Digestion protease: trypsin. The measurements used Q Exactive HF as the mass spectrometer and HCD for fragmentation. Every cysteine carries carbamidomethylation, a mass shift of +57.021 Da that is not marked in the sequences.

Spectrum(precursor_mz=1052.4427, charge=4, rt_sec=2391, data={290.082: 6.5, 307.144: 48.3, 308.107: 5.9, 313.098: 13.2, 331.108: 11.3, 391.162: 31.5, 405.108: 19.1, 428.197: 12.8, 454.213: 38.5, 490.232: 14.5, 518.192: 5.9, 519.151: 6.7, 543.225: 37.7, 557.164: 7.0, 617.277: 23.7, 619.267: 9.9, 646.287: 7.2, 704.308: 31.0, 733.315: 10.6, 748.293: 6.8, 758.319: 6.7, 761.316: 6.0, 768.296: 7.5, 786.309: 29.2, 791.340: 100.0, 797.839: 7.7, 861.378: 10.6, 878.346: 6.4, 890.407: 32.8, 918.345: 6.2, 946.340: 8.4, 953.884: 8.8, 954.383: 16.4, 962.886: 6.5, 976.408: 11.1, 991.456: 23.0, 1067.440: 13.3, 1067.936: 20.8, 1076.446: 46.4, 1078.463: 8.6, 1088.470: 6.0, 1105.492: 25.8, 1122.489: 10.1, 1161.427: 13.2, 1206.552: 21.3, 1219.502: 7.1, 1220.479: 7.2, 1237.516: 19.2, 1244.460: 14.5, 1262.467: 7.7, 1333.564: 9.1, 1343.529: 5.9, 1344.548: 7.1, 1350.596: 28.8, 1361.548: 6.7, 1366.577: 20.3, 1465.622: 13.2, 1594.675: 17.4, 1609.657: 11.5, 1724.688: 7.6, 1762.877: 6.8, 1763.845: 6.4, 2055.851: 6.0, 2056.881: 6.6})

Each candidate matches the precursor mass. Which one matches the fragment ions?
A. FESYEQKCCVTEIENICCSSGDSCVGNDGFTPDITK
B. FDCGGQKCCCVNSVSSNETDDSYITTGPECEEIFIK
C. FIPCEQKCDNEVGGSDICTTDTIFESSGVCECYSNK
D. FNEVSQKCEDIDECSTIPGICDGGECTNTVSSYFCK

Option D. The counts of b and y ions that match are 1 for A, 0 for B, 1 for C and 24 for D.

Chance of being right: 0.99
Peak labels: 791.340 -> y6 | 307.144 -> y2 | 1076.446 -> y19++ | 454.213 -> y3 | 543.225 -> internal-PGICD | 890.407 -> y7 | 391.162 -> b3 | 704.308 -> y5 | 1350.596 -> b11 | 1105.492 -> y9 | 617.277 -> y4 | 991.456 -> y8 | 1206.552 -> y10 | 1067.936 -> y19-H2O++ isotope | 1366.577 -> y11 | 1237.516 -> b10 | 405.108 -> internal-CED | 1594.675 -> b13 | 490.232 -> b4 | 1067.440 -> y19-H2O++ | 1465.622 -> b12 | 428.197 -> internal-PGIC | 1609.657 -> y14 | 976.408 -> b8-NH3 | 733.315 -> b12++ | 1122.489 -> b9 | 619.267 -> b10++ | 1333.564 -> b11-NH3 | 797.839 -> b13++ | 1724.688 -> y15 | 1220.479 -> b10-NH3 | 1219.502 -> b10-H2O | 290.082 -> internal-CE | 962.886 -> b16-H2O++ | 1088.470 -> y9-NH3 | 2055.851 -> b17 | 308.107 -> internal-FC | 518.192 -> internal-CEDI